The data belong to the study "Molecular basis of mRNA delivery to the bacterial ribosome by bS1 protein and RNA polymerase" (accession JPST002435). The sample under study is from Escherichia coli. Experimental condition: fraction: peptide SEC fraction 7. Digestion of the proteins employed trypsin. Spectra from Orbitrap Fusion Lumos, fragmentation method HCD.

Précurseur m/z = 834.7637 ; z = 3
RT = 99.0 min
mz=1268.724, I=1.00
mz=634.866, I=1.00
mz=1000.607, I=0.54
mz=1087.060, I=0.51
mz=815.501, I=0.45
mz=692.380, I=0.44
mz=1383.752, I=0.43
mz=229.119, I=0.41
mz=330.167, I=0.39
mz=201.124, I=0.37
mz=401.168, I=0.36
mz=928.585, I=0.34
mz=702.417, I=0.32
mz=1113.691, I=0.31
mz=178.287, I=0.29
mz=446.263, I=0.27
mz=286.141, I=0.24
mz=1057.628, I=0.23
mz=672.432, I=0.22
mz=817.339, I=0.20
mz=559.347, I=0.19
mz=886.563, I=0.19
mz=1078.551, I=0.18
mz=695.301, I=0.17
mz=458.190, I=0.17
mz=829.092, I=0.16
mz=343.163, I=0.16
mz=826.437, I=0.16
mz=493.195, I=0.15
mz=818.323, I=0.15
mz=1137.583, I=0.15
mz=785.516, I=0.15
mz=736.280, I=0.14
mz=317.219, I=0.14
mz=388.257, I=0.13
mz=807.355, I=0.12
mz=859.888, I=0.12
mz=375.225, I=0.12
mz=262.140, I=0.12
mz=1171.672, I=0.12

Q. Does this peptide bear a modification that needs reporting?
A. Yes. Modification list: oxidation on M10.

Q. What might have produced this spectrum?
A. DITPVNDETM[Oxidation]QEINTLLIALDK - 99%

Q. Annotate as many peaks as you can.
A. a2 (201.124) | b2 (229.119) | y2 (262.140) | b3 (330.167) | y3 (375.225) | y4 (446.263) | internal VNDE (458.190) | y5 (559.347) | y6 (672.432) | y7 (785.516) | parent-NH3+++ (829.092) | y8 (886.563) | y9 (1000.607) | y19-NH3++ (1078.551) | y19++ (1087.060) | y10 (1113.691) | y20++ (1137.583)

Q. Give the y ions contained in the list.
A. y2, y3, y4, y5, y6, y7, y8, y9, y10, y19 and y20.

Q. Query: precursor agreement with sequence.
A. m/z (calc) = 834.7596; error = +4.9 ppm.

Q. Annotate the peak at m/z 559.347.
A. It is y5 at m/z 559.347: the last 5 residues (IALDK), charge 1+.